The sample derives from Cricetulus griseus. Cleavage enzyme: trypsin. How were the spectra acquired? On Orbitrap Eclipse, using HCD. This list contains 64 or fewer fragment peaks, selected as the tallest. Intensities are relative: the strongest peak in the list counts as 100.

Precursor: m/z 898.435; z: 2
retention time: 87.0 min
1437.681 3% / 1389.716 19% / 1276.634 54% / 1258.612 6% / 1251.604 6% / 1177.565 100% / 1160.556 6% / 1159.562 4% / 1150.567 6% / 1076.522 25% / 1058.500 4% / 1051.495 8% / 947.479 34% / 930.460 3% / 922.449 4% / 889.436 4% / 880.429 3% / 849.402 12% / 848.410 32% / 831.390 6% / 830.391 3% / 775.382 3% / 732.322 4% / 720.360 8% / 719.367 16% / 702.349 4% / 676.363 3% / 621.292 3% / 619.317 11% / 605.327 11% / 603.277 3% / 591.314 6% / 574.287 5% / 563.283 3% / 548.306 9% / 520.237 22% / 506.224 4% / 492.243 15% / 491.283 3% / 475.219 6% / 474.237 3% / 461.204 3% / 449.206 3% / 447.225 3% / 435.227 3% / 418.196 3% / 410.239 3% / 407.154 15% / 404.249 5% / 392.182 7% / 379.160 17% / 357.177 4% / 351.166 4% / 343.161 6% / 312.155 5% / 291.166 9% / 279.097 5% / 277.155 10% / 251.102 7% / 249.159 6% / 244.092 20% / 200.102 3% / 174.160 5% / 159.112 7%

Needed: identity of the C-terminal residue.
The residue is lysine (K).

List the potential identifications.
GADYLVTEVENGGSLGSK, confident

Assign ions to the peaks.
y3 +GSK	291.166
y4 +L	404.249
y5 +S	491.283
y6 +G	548.306
y7 +G	605.327
y8 +N	719.367
y9 +E	848.410
y10 +V	947.479
y10 2+	474.237
y11 +E	1076.522
y12 +T	1177.565
y13 +V	1276.634
y14 +L	1389.716
b3 +GAD	244.092
b4 +Y	407.154
b5 +L	520.237
b6 +V	619.317
b7 +T	720.360
b8 +E	849.402
y9-H2O	830.391
y11-H2O	1058.500
y12-H2O	1159.562
y12-NH3	1160.556
y13-H2O	1258.612
b7-H2O	702.349
b8-H2O	831.390
b9-H2O	930.460
a4	379.160
a5	492.243
a6	591.314
precursor-H2O 2+	889.436
YL-CO internal	249.159
DY-CO internal	251.102
YL internal	277.155
DY internal	279.097
VEN internal	343.161
DYL internal	392.182